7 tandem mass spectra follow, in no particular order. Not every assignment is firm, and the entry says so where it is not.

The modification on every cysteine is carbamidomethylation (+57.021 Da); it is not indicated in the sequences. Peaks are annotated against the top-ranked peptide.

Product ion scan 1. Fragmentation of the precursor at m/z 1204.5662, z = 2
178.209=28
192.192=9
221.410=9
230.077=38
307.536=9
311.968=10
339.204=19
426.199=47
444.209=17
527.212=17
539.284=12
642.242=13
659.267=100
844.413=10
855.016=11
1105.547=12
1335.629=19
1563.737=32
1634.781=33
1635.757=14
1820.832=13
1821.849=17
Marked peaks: int. PLQ = 339.204, b7 = 844.413, y15 = 1335.629, y17 = 1563.737, y18 = 1634.781
Ranking:
#1 TM[+15.9949]PLQWALDTEATSGAAAAGGESR as its M+1 isotope (tentative)
#2 TMPLQW[+15.9949]ALDTEATSGAAAAGGESR as its M+1 isotope (speculative)

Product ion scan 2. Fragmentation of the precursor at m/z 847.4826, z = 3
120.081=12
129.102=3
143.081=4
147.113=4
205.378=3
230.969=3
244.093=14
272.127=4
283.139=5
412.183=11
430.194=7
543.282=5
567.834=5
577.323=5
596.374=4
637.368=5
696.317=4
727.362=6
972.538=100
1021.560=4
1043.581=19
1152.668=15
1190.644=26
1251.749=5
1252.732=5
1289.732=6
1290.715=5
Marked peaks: imm F = 120.081, y1-H2O = 129.102, b1 = 143.081, y1 = 147.113, b2 = 272.127, int. PAN = 283.139, b4-H2O = 412.183, b4 = 430.194, b5 = 543.282, b11-H2O++ = 567.834, y5 = 577.323, y9 = 972.538, b10-H2O = 1021.560, y10 = 1043.581, b11 = 1152.668, y11 = 1190.644, b12 = 1251.749, y12 = 1289.732
Ranking:
#1 [+43.0058]-VETGILKPGTIVVFAPANITTEVK (tentative)

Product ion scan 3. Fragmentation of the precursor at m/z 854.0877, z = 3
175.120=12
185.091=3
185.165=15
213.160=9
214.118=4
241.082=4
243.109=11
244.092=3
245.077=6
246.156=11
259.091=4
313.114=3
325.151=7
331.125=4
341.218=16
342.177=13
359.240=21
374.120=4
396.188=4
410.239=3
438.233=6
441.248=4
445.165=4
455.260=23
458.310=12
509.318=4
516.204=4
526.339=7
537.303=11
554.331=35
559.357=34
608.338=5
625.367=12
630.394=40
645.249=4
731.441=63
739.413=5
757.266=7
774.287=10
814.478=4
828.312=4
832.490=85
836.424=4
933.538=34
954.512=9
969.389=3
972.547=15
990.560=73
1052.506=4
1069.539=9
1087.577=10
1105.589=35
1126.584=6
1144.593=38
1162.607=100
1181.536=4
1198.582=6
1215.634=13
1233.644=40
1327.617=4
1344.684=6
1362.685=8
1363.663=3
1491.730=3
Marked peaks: y1 = 175.120, a2 = 185.165, b2 = 213.160, int. NV = 214.118, int. EE-H2O = 241.082, int. QN = 243.109, int. AGD = 244.092, int. N[+0.9840]E = 245.077, y2 = 246.156, int. EE = 259.091, int. NTN[+0.9840]-H2O = 313.114, int. NTN[+0.9840] = 331.125, b3 = 341.218, int. VQN = 342.177, y3 = 359.240, int. N[+0.9840]EE = 374.120, b4-NH3 = 438.233, int. VQNV = 441.248, int. NNTN[+0.9840] = 445.165, b4 = 455.260, y4 = 458.310, a5 = 526.339, b5-NH3 = 537.303, b5 = 554.331, y5 = 559.357, b6-NH3 = 608.338, b6 = 625.367, y6 = 630.394, y7 = 731.441, b7 = 739.413, y8-H2O = 814.478, y8 = 832.490, b8-NH3 = 836.424, y9 = 933.538, y10-H2O = 972.547, y10 = 990.560, b10-NH3 = 1052.506, y11-H2O = 1087.577, y11 = 1105.589, y12-H2O = 1144.593, y12 = 1162.607, b11-NH3 = 1181.536, b11 = 1198.582, y13-H2O = 1215.634, y13 = 1233.644, b12 = 1327.617, y14-H2O = 1344.684, y14 = 1362.685, y15 = 1491.730
Ranking:
#1 LVQNVANNTN[+0.9840]EEAGDGTTTATVLAR (fair)
#2 LVQNVANN[+0.9840]TNEEAGDGTTTATVLAR (speculative)

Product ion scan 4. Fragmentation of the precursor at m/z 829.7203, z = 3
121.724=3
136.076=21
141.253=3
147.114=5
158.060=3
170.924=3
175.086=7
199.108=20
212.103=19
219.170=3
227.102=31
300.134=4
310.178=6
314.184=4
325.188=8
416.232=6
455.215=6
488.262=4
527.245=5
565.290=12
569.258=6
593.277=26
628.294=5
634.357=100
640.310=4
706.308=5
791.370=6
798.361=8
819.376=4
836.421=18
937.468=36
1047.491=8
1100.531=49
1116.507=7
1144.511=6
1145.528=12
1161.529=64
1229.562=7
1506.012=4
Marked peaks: imm Y = 136.076, y1 = 147.114, int. PE-CO = 199.108, int. NP = 212.103, int. PE = 227.102, int. PW[+15.9949] = 300.134, y2 = 310.178, int. PNL = 325.188, int. PEID = 455.215, a5 = 565.290, int. PEIDN = 569.258, b5 = 593.277, y5 = 634.357, b7 = 819.376, y7 = 836.421, y8 = 937.468, b9 = 1047.491, y9 = 1100.531, b10-NH3 = 1144.511, b10 = 1161.529, y10 = 1229.562
Ranking:
#1 GPW[+15.9949]VHPEIDNPEYTSDPNLYK (tentative)
#2 GP[+15.9949]WVHPEIDNPEYTSDPNLYK (speculative)

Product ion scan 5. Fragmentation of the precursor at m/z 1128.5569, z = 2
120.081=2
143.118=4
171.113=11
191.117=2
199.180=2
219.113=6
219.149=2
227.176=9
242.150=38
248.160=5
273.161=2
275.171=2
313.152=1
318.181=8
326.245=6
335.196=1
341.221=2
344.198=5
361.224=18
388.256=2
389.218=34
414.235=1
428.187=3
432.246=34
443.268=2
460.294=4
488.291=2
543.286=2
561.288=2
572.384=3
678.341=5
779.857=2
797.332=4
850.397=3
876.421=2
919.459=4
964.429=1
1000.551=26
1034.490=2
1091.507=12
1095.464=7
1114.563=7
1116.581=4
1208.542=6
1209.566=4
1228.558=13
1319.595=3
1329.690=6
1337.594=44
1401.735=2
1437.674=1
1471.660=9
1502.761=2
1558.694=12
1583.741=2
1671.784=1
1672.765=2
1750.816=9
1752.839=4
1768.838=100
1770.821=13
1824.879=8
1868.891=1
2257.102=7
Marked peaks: imm F = 120.081, a2 = 143.118, b2 = 171.113, int. AF-CO = 191.117, int. AF = 219.113, b3 = 242.150, y2 = 248.160, int. VAF = 318.181, y3 = 335.196, int. FVP = 344.198, a4 = 361.224, b4 = 389.218, y4-H2O = 414.235, y4 = 432.246, a5 = 460.294, b5 = 488.291, y5-H2O = 543.286, y5 = 561.288, int. PISGWH = 678.341, y14++ = 779.857, y16-NH3++ = 876.421, y8 = 919.459, y9 = 1034.490, y10 = 1091.507, y11 = 1228.558, y13 = 1471.660, y14 = 1558.694, y15 = 1671.784, y16-H2O = 1750.816, y16 = 1768.838, b17 = 1824.879
Ranking:
#1 AVAFVPISGWHGDNMLEPSTK (firm)
Monoisotopic mass: 2255.1045 Da
Order taken from the database: A1-V2, G9-W10, N14-L16, T20-K21

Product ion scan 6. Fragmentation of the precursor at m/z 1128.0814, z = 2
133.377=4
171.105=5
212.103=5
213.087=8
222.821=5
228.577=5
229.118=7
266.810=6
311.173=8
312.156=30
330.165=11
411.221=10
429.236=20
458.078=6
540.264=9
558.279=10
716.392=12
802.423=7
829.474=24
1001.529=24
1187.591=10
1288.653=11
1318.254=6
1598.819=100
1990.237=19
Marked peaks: int. PN = 212.103, b2-H2O = 213.087, int. VE = 229.118, int. VPN = 311.173, b3-H2O = 312.156, b3 = 330.165, b4-H2O = 411.221, b4 = 429.236, b5-H2O = 540.264, b5 = 558.279, y7 = 716.392, y8 = 829.474, y10 = 1001.529, y11 = 1187.591, y12 = 1288.653, y15 = 1598.819
Ranking:
#1 ETVVEVPNVTWGDIGGLQN[+0.9840]VK (fair)
#2 ETVVEVPNVTWGDIGGLQ[+0.9840]NVK (speculative)

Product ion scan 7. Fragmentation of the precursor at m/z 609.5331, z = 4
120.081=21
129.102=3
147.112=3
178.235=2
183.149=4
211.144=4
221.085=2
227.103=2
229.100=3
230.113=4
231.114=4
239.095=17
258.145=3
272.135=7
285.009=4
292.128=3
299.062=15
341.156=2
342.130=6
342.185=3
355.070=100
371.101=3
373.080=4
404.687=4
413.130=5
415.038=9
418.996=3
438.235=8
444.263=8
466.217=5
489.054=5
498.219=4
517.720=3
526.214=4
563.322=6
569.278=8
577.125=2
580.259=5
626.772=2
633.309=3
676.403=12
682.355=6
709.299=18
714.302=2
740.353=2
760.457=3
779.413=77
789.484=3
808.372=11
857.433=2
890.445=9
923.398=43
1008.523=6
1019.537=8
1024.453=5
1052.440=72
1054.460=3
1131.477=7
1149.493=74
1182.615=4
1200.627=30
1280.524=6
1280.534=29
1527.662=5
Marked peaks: imm F = 120.081, y1-H2O = 129.102, y1 = 147.112, int. PL-CO = 183.149, int. PL = 211.144, int. EP = 227.103, int. PM = 229.100, int. TQ = 230.113, y2-NH3 = 258.145, b2 = 272.135, int. YQ = 292.128, int. DEP = 342.130, int. PLM = 342.185, b7++ = 404.687, y3 = 438.235, b4 = 466.217, b9-H2O++ = 517.720, y4 = 569.278, b5 = 580.259, int. PLMYQ = 633.309, y5 = 682.355, b6 = 709.299, b12++ = 714.302, y6 = 779.413, b7 = 808.372, y7-NH3 = 890.445, b8 = 923.398, y8 = 1008.523, b9 = 1052.440, b10-H2O = 1131.477, b10 = 1149.493, b11 = 1280.534
Ranking:
#1 RN[+0.9840]GHNEVDEPMFTQPLMYQK (firm)
Monoisotopic mass: 2434.1046 Da
Order taken from the database: R1-N2, G3-H4, T13-Q14, Y18-Q19

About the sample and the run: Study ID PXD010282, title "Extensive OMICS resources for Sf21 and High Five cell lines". The study covers Spodoptera frugiperda and Trichoplusia ni. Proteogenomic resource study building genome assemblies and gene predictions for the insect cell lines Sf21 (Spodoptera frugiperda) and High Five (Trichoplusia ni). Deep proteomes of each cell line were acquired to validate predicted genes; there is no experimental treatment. The protease here was trypsin. Fragments with a clear isotope pattern were recalculated as singly charged ions.